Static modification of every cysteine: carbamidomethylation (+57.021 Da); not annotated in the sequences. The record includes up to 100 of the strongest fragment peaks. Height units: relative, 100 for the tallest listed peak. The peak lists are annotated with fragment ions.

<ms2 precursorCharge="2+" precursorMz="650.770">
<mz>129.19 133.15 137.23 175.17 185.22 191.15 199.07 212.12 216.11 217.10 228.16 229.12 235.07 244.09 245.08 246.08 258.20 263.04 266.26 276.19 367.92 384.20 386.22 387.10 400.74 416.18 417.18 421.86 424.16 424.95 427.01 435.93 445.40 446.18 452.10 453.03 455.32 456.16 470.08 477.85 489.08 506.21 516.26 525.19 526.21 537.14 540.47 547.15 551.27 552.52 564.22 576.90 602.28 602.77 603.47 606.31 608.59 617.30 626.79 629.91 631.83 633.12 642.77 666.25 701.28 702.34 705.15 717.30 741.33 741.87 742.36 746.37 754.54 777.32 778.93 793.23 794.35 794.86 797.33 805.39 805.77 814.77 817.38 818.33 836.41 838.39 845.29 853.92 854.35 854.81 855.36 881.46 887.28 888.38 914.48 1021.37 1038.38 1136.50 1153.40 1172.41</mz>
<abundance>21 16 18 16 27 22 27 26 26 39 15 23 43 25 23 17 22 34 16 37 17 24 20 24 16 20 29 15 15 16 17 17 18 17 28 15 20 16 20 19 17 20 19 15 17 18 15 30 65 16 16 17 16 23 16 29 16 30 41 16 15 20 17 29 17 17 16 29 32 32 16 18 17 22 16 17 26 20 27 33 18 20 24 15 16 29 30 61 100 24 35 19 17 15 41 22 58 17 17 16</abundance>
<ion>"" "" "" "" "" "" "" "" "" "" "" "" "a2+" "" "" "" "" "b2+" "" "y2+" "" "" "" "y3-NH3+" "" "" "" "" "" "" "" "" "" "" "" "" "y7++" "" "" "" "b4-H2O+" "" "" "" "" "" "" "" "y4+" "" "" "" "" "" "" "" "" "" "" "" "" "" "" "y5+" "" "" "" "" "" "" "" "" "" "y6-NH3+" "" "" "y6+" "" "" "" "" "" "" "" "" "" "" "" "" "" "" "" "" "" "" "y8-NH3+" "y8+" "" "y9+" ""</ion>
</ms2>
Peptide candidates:
1. FDEDQDFQEK [0.99]
Modifications: none; Calculated mass: 1299.5255 Da; Matched intensity: 18%; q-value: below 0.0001; Protein: Arginine--tRNA ligase (argS, Q10XL4); Protein's organism: Trichodesmium erythraeum; Order not shown by the fragments: F7-Q8, E9-K10

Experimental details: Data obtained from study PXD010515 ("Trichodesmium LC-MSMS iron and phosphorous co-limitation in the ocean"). Sample from Trichodesmium erythraeum IMS101. The sample: strain: IMS101. Protein digestion was performed with trypsin. Mass spectrometer used: Orbitrap Fusion. Expect fragment mass errors of up to 0.5 m/z.